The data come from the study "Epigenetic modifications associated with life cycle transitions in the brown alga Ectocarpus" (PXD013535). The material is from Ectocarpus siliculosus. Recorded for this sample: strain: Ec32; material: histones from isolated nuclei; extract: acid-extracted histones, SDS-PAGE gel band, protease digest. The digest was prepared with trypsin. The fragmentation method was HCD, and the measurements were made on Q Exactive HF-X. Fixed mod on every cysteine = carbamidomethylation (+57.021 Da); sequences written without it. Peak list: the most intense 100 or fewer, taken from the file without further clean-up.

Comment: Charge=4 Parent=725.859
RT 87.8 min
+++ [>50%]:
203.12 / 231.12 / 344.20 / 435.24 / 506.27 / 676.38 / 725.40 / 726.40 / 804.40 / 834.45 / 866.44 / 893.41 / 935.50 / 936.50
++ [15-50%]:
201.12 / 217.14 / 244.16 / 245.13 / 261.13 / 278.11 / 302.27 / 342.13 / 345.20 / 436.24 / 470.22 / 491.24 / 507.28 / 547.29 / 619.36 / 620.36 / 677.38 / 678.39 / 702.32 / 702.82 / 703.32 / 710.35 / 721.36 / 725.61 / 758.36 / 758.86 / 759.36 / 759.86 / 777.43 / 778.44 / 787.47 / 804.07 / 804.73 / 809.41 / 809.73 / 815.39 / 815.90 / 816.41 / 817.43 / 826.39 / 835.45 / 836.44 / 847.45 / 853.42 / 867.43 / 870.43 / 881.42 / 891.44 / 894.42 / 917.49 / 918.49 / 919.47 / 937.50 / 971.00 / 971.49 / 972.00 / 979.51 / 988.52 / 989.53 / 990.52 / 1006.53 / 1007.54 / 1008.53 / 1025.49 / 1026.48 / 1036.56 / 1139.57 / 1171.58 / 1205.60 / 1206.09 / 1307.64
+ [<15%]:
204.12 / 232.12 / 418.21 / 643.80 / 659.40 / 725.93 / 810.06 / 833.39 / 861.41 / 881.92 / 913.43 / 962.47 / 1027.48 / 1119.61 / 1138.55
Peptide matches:
* VMLM[+15.9949]PEDKPETDLIMIATGTGIAPYR with a sodium ion in place of a proton (+21.982 Da); the site is not settled [0.80]
* VMLMPEDKPETDLIM[+15.9949]IATGTGIAPYR and a sodium ion in place of a proton (+21.982 Da), position not fixed by the fragments [0.05]
Taxon: Ectocarpus siliculosus | Measured neutral mass: 2899.407 Da
Labelled peaks for the leading candidate: y3 = 435.24 | y4 = 506.27 | y5 = 619.36 | y6 = 676.38 | y7 = 777.43 | y8 = 834.45 | y9 = 935.50 | y10 = 1006.53 | y18^2 = 971.00 | y22^2 = 1205.60 | y22^3 = 804.07 | b2 = 231.12 | b3 = 344.20 | b4 = 491.24 | y3-17 = 418.21 | y8-17 = 817.43 | y9-18 = 917.49 | y10-18 = 988.52 | y18-17^2 = 962.47 | b18-17^2 = 1025.49 | a2 = 203.12 | prec-18^4 = 721.36 | int ML-28 = 217.14 | int ML = 245.13 | int LM[+15.9949] = 261.13 | int PED = 342.13 | int PEDK = 470.22 | a2 M+1 = 204.12 | b2 M+1 = 232.12 | b3 M+1 = 345.20 | y3 M+1 = 436.24 | y4 M+1 = 507.28 | y5 M+1 = 620.36 | y6 M+1 = 677.38 | y6 M+2 = 678.39 | y7 M+1 = 778.44 | y22^3 M+1 = 804.40 | y22^3 M+2 = 804.73 | y8 M+1 = 835.45 | y9 M+1 = 936.50 | y9 M+2 = 937.50 | y18^2 M+1 = 971.49 | y18^2 M+2 = 972.00 | y10-18 M+1 = 989.53 | y10 M+1 = 1007.54 | y10 M+2 = 1008.53 | y22^2 M+1 = 1206.09